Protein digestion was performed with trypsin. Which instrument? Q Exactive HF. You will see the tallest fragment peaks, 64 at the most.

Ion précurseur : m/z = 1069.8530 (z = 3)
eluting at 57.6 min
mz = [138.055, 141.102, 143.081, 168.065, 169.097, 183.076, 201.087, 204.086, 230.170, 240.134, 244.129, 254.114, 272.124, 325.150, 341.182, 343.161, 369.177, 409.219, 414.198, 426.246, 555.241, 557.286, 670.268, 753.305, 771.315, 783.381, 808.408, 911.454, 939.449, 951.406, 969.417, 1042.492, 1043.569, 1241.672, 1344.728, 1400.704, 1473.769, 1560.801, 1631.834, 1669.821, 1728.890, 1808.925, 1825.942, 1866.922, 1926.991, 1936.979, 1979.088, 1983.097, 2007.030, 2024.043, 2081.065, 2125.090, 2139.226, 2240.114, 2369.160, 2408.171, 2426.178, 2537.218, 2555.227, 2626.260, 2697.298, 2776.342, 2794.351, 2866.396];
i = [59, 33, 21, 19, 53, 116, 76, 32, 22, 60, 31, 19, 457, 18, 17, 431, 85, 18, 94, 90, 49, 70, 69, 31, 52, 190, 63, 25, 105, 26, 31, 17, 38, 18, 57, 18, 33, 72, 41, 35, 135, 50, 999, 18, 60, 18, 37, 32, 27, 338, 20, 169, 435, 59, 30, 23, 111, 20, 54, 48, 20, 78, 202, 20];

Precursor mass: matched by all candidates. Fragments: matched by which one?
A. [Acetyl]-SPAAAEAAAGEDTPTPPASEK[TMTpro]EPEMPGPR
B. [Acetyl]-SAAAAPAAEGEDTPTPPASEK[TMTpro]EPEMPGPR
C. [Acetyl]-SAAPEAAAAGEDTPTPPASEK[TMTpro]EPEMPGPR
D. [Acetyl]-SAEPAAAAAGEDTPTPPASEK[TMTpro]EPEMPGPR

B.

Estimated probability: 99%
Identified fragments: 426.246 [y4], 557.286 [y5], 783.381 [y7], 1344.728 [y9], 1473.769 [y10], 1560.801 [y11], 1631.834 [y12], 1728.890 [y13], 1825.942 [y14], 1926.991 [y15], 2024.043 [y16], 2125.090 [y17], 2240.114 [y18], 2369.160 [y19], 2426.178 [y20], 2555.227 [y21], 2626.260 [y22], 2697.298 [y23], 2794.351 [y24], 201.087 [b2], 272.124 [b3], 343.161 [b4], 414.198 [b5], 409.219 [y4-NH3], 1808.925 [y14-NH3], 2007.030 [y16-NH3], 2537.218 [y21-H2O], 2776.342 [y24-H2O], 183.076 [b2-H2O], 254.114 [b3-H2O], 325.150 [b4-H2O], 244.129 [a3], 141.102 [int AP-CO], 143.081 [int AA], 169.097 [int AP], 240.134 [int AAP], 369.177 [int PAAE], 555.241 [int PAAEGE]